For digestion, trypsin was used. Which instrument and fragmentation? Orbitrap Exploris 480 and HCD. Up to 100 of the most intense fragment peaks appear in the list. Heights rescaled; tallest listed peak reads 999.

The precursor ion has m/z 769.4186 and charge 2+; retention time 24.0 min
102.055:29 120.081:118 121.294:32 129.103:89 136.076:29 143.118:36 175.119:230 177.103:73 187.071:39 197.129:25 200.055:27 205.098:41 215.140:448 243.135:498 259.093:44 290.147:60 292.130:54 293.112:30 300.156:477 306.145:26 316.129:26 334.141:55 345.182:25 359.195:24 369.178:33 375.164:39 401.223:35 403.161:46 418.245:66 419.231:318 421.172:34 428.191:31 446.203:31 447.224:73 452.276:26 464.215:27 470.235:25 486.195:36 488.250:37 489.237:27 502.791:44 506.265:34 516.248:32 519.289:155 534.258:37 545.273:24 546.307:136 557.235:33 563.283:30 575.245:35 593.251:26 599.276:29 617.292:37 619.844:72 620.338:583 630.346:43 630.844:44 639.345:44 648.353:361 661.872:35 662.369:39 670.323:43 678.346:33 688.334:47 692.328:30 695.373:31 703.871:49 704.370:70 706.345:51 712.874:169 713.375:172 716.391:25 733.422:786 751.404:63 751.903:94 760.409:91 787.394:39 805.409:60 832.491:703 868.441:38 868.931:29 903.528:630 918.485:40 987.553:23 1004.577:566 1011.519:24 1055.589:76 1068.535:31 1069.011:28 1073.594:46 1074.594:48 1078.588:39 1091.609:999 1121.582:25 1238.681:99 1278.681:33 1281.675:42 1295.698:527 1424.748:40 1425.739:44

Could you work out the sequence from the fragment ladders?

The precursor is at m/z 769.4186, its charge is 2+, and its neutral mass is 1536.823 Da.

y-ion series, C-terminus onward, starting at 19.018 (water plus a proton):
y1 175.119: +156.101 = R
y2 290.147: +115.028 = D
y3 418.245: +128.098 = K
y4 519.289: +101.044 = T
y5 620.338: +101.049 = T
y6 733.422: +113.084 = L/I
y7 832.491: +99.069 = V
y8 903.528: +71.037 = A
y9 1004.577: +101.049 = T
y10 1091.609: +87.032 = S
y11 1238.681: +147.072 = F
y12 1295.698: +57.017 = G
y13 1424.748: +129.050 = E
MH+ exceeds the last y ion by 113.08, corresponding to L/I

b fragments, read from the N-terminus, starting with one proton (1.007):
b2 243.135: +242.128 = possibly E + L/I, or K + N (order not shown)
b3 300.156: +57.021 = G
b4 447.224: +147.068 = F
b5 534.258: +87.034 = S
b7 706.345: +172.087 = possibly A + T (order not shown)
b8 805.409: +99.064 = V

The matched peptide is LEGFSTAVITTKDR, calculated mass 1536.815 Da. The ladders do not distinguish L from I.

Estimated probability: 99%
Fragment ions: 102.055 [immonium E], 120.081 [immonium F], 175.119 [y1], 177.103 [internal GF-CO], 187.071 [internal EG], 205.098 [internal GF], 215.140 [a2], 243.135 [b2], 290.147 [y2], 292.130 [internal GFS], 300.156 [b3], 316.129 [internal EGF-H2O], 334.141 [internal EGF], 359.195 [internal STAV], 418.245 [y3], 419.231 [a4], 421.172 [internal EGFS], 447.224 [b4], 502.791 [y9^2+], 506.265 [a5], 516.248 [b5-H2O], 519.289 [y4], 534.258 [b5], 546.307 [y10^2+], 617.292 [b6-H2O], 619.844 [y11^2+], 620.338 [y5], 639.345 [y12-H2O^2+], 648.353 [y12^2+], 678.346 [a7], 688.334 [b7-H2O], 703.871 [y13-H2O^2+], 704.370 [y13-H2O^2+ isotope], 706.345 [b7], 712.874 [y13^2+], 713.375 [y13^2+ isotope], 716.391 [y6-NH3], 733.422 [y6], 760.409 [p-H2O^2+], 787.394 [b8-H2O], 805.409 [b8], 832.491 [y7], 903.528 [y8], 987.553 [y9-NH3], 1004.577 [y9], 1073.594 [y10-H2O], 1074.594 [y10-H2O isotope], 1091.609 [y10], 1238.681 [y11], 1278.681 [y12-NH3], 1295.698 [y12], 1424.748 [y13]